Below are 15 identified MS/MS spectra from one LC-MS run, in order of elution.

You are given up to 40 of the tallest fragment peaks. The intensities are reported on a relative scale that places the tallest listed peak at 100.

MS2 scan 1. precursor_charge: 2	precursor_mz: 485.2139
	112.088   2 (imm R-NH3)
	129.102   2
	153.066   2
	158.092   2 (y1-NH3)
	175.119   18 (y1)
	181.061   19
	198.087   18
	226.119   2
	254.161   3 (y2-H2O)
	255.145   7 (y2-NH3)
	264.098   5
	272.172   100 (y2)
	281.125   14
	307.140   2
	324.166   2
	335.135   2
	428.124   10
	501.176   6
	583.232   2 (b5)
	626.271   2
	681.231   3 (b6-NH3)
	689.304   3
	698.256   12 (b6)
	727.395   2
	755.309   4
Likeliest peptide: HEANMDPR (90%)
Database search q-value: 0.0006; Taxon: Homo sapiens; Measured neutral mass: 968.413 Da

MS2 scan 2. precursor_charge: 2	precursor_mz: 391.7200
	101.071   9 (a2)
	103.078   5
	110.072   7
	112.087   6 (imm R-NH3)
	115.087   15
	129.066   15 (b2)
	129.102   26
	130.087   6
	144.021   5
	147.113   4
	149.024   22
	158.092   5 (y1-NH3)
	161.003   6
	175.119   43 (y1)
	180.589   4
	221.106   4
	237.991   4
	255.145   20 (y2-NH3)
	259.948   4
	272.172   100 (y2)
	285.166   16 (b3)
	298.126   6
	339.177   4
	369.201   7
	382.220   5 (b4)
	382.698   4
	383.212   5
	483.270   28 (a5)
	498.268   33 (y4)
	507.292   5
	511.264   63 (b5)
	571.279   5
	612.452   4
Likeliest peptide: GARPEPR (90%)
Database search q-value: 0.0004; Taxon: Homo sapiens; Measured neutral mass: 781.425 Da

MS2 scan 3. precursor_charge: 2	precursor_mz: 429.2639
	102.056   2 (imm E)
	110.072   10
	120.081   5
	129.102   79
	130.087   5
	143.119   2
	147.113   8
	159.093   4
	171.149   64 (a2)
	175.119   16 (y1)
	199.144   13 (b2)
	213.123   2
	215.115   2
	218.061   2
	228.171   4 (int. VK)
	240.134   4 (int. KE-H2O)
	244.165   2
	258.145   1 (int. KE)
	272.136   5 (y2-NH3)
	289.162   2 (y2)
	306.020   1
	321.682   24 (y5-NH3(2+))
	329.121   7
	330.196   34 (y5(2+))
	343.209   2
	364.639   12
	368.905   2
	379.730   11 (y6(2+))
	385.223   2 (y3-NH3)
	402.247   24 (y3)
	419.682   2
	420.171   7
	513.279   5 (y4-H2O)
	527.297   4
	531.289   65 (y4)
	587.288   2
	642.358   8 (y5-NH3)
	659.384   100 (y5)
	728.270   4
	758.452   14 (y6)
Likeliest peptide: VVKELNR (99%)
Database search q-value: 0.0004; Taxon: Homo sapiens; Measured neutral mass: 856.513 Da

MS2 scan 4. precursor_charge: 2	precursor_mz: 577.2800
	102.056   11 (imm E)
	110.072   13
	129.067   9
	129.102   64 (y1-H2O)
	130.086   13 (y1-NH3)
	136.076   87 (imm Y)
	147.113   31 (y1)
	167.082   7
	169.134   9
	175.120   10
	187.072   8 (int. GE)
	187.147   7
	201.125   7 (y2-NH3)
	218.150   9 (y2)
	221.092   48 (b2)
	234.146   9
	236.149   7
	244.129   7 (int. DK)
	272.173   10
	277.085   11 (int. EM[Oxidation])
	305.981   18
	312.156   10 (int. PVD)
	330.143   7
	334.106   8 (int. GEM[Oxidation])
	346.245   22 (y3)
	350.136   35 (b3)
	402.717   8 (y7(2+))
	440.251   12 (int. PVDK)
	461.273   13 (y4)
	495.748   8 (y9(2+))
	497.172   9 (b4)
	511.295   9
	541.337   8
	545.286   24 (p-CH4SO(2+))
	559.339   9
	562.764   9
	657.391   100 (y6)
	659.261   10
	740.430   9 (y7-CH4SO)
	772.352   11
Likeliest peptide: YGEM[Oxidation]PVDKAK (99%)
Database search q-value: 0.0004; Taxon: Homo sapiens; Measured neutral mass: 1152.545 Da

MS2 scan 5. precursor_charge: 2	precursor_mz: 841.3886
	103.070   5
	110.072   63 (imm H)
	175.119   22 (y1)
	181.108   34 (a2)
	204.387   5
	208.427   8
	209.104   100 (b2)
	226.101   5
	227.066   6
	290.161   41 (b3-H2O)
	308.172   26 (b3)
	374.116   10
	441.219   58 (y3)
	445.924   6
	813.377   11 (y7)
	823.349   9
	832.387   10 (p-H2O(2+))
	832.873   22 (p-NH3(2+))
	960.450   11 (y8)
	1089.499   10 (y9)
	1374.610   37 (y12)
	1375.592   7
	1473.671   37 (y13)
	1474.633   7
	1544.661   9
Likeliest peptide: HAVGNNEFGTVDHER (99%)
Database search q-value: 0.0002; Taxon: Homo sapiens; Measured neutral mass: 1680.763 Da

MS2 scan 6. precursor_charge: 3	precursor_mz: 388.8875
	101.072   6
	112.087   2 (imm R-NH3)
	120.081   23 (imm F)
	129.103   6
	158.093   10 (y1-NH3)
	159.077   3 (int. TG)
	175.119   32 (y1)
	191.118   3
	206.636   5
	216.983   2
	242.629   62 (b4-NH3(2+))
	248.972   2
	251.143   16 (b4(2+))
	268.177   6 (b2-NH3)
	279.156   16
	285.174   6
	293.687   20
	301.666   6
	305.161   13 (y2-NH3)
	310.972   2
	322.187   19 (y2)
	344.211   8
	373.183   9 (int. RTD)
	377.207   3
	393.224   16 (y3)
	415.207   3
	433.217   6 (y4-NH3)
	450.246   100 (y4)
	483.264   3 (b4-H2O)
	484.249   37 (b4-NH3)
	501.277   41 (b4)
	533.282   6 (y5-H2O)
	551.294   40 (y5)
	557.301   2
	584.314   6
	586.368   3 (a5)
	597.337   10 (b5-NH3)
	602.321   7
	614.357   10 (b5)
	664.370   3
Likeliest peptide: KRTDLTGAFR (99%)
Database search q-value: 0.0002; Taxon: Homo sapiens; Measured neutral mass: 1163.641 Da

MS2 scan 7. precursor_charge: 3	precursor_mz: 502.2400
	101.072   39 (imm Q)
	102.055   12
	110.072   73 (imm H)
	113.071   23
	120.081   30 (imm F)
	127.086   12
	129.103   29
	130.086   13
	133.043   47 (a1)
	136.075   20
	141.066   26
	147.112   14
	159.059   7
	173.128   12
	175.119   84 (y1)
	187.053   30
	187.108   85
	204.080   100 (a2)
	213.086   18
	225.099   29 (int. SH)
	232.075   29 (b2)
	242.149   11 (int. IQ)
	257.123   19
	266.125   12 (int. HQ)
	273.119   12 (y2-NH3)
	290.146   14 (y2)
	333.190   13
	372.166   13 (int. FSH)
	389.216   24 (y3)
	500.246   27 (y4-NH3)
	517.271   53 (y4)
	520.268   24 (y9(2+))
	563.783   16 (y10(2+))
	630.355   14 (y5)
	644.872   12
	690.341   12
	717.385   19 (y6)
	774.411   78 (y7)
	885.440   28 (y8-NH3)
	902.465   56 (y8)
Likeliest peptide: C[Carbamidomethyl]AFSHQGSIQVDR (90%)
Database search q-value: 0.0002; Taxon: Homo sapiens; Measured neutral mass: 1503.698 Da

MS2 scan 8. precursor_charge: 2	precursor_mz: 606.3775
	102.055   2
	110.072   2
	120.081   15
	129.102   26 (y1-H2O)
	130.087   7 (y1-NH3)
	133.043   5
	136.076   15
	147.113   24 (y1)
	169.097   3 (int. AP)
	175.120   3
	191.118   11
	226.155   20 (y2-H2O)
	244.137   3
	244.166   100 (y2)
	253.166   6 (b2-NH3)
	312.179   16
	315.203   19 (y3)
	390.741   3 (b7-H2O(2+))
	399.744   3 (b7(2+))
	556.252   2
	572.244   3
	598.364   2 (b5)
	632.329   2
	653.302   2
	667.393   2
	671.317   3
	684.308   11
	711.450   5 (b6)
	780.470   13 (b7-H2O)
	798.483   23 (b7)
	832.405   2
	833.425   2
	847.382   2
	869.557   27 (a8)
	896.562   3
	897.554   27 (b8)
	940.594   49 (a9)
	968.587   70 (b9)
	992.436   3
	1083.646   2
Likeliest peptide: LRQSLLSVAPK (99%)
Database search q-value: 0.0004; Taxon: Homo sapiens; Measured neutral mass: 1210.740 Da

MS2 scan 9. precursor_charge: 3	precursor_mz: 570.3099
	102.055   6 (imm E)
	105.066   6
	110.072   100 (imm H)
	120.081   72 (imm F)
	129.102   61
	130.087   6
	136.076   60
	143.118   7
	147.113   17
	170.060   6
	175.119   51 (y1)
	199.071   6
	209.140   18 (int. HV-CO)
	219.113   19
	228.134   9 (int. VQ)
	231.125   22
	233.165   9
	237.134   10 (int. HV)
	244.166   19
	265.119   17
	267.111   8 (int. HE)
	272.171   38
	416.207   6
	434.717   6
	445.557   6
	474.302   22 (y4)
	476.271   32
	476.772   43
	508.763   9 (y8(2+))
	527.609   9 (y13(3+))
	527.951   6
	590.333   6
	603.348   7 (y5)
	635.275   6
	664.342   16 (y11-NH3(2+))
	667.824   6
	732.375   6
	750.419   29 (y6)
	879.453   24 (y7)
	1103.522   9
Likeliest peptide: KHVQLSHEFESLVR (90%)
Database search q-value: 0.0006; Taxon: Homo sapiens; Measured neutral mass: 1707.908 Da

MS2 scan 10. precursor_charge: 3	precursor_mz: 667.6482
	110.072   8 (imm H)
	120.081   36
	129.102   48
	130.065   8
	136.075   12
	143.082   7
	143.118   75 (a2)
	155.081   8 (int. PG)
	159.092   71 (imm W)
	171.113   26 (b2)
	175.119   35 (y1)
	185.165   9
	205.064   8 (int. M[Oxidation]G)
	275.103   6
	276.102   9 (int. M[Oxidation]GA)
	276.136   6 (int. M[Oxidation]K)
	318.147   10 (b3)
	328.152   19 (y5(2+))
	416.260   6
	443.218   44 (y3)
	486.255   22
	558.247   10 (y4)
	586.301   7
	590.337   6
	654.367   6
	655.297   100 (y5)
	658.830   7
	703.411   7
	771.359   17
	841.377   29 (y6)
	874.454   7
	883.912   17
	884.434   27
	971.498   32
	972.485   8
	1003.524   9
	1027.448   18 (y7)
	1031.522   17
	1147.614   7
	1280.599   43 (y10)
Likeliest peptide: AVM[Oxidation]GAM[Oxidation]KPGVWWPDMHR (99%)
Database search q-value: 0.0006; Taxon: Homo sapiens; Measured neutral mass: 1999.923 Da
Apparently also in the isolation window: AEAERDVLFPGYTHLQR (3+, m/z 668.01): y3 = 416.260; y5 = 654.367; b7 = 771.359; y7 = 874.454; b9 = 1031.522

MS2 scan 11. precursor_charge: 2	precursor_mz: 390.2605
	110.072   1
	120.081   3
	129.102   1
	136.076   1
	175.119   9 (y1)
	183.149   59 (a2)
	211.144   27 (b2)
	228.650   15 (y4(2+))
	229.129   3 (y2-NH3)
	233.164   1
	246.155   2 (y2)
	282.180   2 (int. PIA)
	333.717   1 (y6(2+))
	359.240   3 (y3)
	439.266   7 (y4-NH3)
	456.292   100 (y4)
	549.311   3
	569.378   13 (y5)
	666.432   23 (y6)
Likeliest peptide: IPIPIAR (99%)
Measured neutral mass: 778.506 Da

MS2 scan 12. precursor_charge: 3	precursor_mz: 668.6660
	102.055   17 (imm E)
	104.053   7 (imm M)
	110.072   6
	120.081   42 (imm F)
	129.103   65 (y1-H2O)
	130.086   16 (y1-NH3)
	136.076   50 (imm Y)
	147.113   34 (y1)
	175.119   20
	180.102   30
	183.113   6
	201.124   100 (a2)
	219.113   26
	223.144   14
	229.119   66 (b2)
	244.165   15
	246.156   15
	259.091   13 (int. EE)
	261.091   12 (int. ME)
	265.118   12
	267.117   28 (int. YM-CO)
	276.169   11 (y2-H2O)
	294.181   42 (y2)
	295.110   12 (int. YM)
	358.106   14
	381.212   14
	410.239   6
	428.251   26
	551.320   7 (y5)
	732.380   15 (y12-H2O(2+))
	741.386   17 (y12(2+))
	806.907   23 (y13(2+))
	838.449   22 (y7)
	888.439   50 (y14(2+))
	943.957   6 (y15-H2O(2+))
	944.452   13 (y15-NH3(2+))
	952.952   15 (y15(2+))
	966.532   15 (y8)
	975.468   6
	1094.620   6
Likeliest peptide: VEYMEEEKKTWGTVFK (99%)
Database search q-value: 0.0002; Taxon: Homo sapiens; Measured neutral mass: 2002.976 Da

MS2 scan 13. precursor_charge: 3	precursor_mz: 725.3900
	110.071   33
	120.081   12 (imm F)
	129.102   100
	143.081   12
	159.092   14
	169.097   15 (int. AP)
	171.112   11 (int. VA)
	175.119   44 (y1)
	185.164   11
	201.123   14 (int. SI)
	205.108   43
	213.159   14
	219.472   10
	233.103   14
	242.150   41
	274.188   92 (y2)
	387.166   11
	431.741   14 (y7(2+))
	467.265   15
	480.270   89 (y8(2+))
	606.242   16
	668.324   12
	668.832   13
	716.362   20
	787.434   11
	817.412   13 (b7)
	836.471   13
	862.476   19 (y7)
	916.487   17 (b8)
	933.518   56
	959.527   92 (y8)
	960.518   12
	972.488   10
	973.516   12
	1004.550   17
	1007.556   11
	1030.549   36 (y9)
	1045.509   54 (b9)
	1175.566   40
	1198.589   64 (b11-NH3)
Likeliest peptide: KPFSIEDVEVAPPKAYEVR (90%)
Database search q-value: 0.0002; Taxon: Homo sapiens; Measured neutral mass: 2173.148 Da

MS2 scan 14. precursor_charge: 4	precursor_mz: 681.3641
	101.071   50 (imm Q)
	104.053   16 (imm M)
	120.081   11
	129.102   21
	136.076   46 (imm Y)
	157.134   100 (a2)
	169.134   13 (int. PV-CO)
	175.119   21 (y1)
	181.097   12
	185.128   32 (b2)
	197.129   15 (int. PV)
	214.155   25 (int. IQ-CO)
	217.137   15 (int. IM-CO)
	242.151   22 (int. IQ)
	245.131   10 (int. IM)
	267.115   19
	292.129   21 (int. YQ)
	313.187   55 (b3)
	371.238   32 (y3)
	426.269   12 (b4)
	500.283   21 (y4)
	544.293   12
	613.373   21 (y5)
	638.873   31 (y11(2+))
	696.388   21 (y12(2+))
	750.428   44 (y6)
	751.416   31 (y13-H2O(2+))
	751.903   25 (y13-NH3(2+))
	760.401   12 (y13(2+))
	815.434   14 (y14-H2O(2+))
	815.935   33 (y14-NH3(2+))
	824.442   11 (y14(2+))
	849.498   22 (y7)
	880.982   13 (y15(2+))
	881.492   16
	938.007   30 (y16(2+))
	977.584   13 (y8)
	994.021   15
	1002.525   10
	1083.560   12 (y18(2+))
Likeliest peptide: AIQIMYQNLQQDGLEKVHLEPVR (99%)
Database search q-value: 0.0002; Taxon: Homo sapiens; Measured neutral mass: 2721.427 Da

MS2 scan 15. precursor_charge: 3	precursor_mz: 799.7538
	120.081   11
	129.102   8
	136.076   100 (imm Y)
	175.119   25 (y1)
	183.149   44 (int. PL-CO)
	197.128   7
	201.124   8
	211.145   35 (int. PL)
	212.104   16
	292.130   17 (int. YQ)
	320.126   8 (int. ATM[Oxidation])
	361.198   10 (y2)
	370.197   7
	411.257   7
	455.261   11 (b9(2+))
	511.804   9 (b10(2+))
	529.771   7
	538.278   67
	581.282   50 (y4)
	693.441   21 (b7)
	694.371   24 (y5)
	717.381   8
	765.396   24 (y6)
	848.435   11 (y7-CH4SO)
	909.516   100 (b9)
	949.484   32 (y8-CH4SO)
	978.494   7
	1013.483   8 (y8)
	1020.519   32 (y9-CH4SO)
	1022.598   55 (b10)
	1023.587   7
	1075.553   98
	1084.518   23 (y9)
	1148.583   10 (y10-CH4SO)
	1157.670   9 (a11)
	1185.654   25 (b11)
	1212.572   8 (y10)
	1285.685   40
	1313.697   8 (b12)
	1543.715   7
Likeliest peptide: AAARPLLTDLYQATM[Oxidation]ALGYWR (99%)
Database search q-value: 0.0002; Taxon: Homo sapiens; Measured neutral mass: 2396.240 Da

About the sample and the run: The sample analysed here came from Homo sapiens. Sample conditions: run type: fraction series; material: kidney cortex biopsy, pooled; fraction: gel slice 13. Proteins were cut into peptides with trypsin. MS used: Q Exactive HF.